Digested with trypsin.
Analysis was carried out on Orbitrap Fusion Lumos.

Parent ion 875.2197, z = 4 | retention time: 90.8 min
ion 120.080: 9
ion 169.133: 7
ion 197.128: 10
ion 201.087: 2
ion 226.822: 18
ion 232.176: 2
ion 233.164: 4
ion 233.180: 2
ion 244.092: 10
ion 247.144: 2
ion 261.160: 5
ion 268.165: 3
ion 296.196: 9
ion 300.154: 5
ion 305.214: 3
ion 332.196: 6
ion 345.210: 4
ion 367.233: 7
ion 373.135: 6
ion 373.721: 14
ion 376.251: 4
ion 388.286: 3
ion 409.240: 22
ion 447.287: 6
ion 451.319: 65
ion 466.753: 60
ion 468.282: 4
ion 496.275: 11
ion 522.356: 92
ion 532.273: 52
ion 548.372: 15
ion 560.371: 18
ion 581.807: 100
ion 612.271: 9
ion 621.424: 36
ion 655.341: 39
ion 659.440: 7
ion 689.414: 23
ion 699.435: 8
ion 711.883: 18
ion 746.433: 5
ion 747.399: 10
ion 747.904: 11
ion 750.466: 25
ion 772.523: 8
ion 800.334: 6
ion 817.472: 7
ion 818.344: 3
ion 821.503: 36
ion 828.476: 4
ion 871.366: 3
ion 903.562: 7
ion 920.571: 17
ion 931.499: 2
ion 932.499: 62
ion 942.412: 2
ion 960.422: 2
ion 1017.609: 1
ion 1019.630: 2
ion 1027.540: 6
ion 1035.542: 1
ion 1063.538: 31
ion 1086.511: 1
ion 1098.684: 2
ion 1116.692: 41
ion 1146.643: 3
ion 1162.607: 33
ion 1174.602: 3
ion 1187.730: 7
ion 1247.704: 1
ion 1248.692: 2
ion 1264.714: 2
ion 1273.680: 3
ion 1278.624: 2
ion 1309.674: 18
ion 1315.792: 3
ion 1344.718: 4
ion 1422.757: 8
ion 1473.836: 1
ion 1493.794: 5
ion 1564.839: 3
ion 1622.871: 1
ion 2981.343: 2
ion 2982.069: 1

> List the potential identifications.
(tmtpro)-AALEGADMVFIAAGMGGGTGTGAAPVVAEVAK(tmtpro) - 99%

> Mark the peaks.
immonium F 120.080; int. PV-CO 169.133; int. PV 197.128; int. AE 201.087; int. FI-CO 233.164; int. GAD 244.092; int. VF 247.144; int. FI 261.160; int. APV 268.165; int. PVV 296.196; int. LEG 300.154; whole tag 305.214; int. FIA 332.196; int. APVV 367.233; int. EGAD 373.135; b1 376.251; b2 447.287; y1 451.319; int. PVVAE 496.275; y2 522.356; b3 560.371; y3 621.424; b4 689.414; b5 746.433; y4 750.466; b6 817.472; y5 821.503; y6 920.571; b7 932.499; a8 1035.542; b8 1063.538; y8-H2O 1098.684; y8 1116.692; b9 1162.607; y9 1187.730; b10 1309.674; y11 1315.792; b11 1422.757; b12 1493.794; b13 1564.839

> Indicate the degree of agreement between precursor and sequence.
Calculated m/z 875.2212 implies an error of -1.7 ppm.

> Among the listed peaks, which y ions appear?
y1, y2, y3, y4, y5, y6, y8, y9 and y11.

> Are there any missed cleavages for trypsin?
No missed cleavages.

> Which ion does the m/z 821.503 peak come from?
What appears at m/z 821.503 is y5, namely the last 5 residues (AEVAK), charge 1+.